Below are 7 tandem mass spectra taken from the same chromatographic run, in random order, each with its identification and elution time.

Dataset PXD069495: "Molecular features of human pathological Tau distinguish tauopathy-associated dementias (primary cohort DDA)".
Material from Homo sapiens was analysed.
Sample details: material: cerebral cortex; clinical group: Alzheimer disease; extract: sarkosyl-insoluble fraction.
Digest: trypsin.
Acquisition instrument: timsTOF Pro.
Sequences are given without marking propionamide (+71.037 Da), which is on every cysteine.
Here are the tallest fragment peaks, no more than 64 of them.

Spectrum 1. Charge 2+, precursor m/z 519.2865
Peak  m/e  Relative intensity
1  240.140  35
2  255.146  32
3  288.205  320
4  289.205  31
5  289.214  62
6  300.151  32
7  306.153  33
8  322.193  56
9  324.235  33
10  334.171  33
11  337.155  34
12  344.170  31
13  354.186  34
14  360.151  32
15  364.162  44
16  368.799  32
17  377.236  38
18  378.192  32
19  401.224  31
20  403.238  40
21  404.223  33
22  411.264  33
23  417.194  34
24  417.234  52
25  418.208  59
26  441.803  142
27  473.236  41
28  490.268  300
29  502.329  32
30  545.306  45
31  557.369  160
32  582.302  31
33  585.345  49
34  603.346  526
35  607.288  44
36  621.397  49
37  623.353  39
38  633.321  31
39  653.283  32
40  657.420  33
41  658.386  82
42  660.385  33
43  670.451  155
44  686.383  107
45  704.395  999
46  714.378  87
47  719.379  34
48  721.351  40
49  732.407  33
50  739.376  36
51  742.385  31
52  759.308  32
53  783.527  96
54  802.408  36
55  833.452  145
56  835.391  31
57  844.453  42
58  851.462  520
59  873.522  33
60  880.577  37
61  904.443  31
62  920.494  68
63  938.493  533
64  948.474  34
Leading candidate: VSFTLSDLR (99%)
Assigned peaks:
y2: 288.205
y7-H2O^2: 417.234
y4-NH3: 473.236
y4: 490.268
y5: 603.346
y6-H2O: 686.383
y6: 704.395
y7-H2O: 833.452
y7: 851.462
y8: 938.493
tR = 62.7 min

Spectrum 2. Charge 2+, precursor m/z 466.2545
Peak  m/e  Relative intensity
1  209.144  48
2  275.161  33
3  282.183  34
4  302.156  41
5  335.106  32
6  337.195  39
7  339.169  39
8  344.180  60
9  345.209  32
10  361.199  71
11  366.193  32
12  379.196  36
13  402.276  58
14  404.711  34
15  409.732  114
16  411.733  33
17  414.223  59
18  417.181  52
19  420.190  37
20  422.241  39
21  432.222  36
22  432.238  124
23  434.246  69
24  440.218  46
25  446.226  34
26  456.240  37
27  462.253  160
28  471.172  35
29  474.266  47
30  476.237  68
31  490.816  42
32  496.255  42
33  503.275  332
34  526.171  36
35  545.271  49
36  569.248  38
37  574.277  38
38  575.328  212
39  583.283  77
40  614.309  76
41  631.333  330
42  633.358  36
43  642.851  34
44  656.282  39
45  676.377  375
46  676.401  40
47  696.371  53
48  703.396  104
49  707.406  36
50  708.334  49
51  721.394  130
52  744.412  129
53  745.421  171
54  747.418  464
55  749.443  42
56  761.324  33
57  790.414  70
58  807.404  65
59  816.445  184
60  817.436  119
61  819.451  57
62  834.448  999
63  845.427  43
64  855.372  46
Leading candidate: PSATITWR (99%)
Assigned peaks:
b4-H2O: 339.169
y2: 361.199
y3: 462.253
y4: 575.328
y5: 676.377
y6: 747.418
y7-H2O: 816.445
y7-NH3: 817.436
y7: 834.448
tR = 51.0 min

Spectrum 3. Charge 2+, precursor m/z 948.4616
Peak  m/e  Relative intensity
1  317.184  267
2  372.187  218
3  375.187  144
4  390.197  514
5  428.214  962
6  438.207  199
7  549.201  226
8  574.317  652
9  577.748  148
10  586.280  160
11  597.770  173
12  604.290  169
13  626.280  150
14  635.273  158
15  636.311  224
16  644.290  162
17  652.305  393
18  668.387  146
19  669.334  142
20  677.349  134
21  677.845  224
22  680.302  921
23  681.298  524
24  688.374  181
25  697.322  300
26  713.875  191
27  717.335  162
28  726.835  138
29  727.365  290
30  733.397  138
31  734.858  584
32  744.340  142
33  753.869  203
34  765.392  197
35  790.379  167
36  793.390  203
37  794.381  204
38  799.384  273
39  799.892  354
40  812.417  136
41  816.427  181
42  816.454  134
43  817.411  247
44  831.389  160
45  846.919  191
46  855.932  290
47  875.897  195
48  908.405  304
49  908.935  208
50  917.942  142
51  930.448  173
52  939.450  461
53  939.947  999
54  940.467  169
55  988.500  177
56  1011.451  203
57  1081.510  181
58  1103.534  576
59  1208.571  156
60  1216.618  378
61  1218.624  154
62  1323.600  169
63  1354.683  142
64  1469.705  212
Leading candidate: ADLQN(deam)HLDTAQNALQDK (90%)
Assigned peaks:
y3-H2O: 372.187
y3: 390.197
b4: 428.214
y5: 574.317
a6: 652.305
y12^2: 677.349
b6: 680.302
y6: 688.374
b13^2: 697.322
y13^2: 734.858
b14^2: 753.869
a7: 765.392
y14-NH3^2: 790.379
b7: 793.390
y7-NH3: 799.384
y7: 816.427
y15-NH3^2: 846.919
b8: 908.405
precursor-H2O^2: 939.450
precursor-NH3^2: 939.947
y9: 988.500
y10: 1103.534
b11: 1208.571
y11: 1216.618
tR = 40.5 min

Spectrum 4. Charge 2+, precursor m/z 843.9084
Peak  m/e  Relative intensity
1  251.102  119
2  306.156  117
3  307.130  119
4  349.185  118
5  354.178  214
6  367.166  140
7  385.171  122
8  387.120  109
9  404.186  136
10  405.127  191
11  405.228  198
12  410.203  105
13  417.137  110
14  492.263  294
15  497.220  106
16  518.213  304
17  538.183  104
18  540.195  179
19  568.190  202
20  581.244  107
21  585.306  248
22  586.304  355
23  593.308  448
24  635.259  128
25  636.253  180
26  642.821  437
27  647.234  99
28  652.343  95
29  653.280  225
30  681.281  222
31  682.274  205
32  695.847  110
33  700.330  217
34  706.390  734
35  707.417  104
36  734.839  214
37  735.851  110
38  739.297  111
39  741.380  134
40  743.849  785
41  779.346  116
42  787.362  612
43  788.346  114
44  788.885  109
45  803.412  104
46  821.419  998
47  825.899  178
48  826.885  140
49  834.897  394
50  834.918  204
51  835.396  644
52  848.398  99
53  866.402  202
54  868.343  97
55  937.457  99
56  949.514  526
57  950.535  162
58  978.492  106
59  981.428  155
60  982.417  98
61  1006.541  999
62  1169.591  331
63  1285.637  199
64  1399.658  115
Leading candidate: LSSDDYGKDLTSVMR (99%)
Assigned peaks:
y2: 306.156
b4-H2O: 385.171
internal SSDD: 405.127
y3: 405.228
y4: 492.263
b5: 518.213
y10^2: 585.306
y5: 593.308
y11^2: 642.821
a6: 653.280
b6: 681.281
y12^2: 700.330
y6: 706.390
y13-H2O^2: 734.839
y13^2: 743.849
y14^2: 787.362
y7-H2O: 803.412
y7: 821.419
precursor-H2O^2: 834.897
precursor-NH3^2: 835.396
b8: 866.402
y8: 949.514
b9: 981.428
y9: 1006.541
y10: 1169.591
y12: 1399.658
tR = 54.7 min

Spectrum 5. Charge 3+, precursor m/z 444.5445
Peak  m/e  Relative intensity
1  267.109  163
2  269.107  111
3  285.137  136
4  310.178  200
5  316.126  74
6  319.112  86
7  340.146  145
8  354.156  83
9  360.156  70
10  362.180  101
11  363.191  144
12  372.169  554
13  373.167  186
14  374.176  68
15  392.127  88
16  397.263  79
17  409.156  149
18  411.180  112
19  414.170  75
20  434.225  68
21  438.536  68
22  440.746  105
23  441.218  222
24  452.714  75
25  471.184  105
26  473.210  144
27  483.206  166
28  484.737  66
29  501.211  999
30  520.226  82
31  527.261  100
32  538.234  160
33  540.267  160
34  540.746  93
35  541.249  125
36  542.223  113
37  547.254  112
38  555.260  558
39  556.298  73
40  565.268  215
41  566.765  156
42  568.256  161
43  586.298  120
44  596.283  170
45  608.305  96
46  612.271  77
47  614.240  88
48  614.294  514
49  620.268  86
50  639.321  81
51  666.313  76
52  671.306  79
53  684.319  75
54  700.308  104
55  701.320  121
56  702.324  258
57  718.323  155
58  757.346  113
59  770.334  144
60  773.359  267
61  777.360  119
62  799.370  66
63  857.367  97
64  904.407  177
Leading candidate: SFHELYNMYK (99%)
Assigned peaks:
internal HE: 267.109
internal FH: 285.137
y2: 310.178
b3-H2O: 354.156
b3: 372.169
internal YNM: 409.156
precursor-H2O^3: 438.536
y3: 441.218
b4-H2O: 483.206
b4: 501.211
internal FHEL: 527.261
y4-NH3: 538.234
y8-NH3^2: 540.746
y8-NH3^2 isotope: 541.249
y4: 555.260
a5: 586.298
b5-H2O: 596.283
b5: 614.294
precursor^2: 666.313
y5: 718.323
b6: 777.360
tR = 43.5 min

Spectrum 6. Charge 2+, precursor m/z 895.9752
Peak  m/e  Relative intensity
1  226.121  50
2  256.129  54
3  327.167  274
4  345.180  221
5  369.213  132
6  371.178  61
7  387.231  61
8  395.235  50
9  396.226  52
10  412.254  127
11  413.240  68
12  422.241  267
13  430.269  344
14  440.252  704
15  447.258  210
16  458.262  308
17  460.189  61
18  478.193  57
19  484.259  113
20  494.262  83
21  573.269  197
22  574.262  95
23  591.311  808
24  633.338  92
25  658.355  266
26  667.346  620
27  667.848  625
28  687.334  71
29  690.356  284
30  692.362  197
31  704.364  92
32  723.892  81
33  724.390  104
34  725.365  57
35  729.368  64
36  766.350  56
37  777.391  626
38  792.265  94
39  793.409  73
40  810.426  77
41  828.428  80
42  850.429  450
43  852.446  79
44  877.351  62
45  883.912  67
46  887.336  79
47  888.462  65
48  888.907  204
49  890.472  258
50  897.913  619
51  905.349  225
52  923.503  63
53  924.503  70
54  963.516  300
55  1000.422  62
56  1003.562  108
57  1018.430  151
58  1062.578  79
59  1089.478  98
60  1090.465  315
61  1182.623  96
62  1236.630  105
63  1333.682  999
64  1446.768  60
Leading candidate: ATATLPCVLGTTPPSYK (99%)
Assigned peaks:
b3-H2O: 226.121
b4-H2O: 327.167
b4: 345.180
internal PCV: 371.178
a5: 430.269
b5-H2O: 440.252
b5: 458.262
internal LPCV: 484.259
y4: 494.262
y5: 591.311
y12^2: 667.346
y12^2 isotope: 667.848
y6: 692.362
y13^2: 723.892
y13^2 isotope: 724.390
b7: 729.368
y7: 793.409
b8-H2O: 810.426
b8: 828.428
y8: 850.429
b9-H2O: 923.503
b9-H2O isotope: 924.503
y9: 963.516
y10: 1062.578
b12-H2O: 1182.623
y11: 1236.630
y12: 1333.682
y13: 1446.768
tR = 65.9 min

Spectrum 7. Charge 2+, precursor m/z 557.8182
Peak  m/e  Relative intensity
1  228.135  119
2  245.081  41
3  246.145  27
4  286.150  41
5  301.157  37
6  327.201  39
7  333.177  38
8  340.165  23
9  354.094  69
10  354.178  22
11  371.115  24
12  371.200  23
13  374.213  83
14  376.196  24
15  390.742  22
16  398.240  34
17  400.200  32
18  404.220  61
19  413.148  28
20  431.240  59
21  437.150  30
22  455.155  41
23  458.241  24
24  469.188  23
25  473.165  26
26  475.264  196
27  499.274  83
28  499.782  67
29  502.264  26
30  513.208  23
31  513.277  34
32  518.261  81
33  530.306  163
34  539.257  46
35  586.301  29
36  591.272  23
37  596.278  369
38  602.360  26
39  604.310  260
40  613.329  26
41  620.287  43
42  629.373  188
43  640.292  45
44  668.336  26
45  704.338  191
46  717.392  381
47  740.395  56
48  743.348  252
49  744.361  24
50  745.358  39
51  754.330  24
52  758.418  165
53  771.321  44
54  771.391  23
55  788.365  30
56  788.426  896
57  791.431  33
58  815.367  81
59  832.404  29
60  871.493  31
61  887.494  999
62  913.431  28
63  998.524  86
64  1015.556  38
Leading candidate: VQVALETAQR (99%)
Assigned peaks:
b2: 228.135
y2-NH3: 286.150
b3: 327.201
y3: 374.213
b4: 398.240
y4-NH3: 458.241
y4: 475.264
y9-H2O^2: 499.274
y5-H2O: 586.301
y5: 604.310
y6: 717.392
y7: 788.426
y8: 887.494
y9-NH3: 998.524
y9: 1015.556
tR = 30.5 min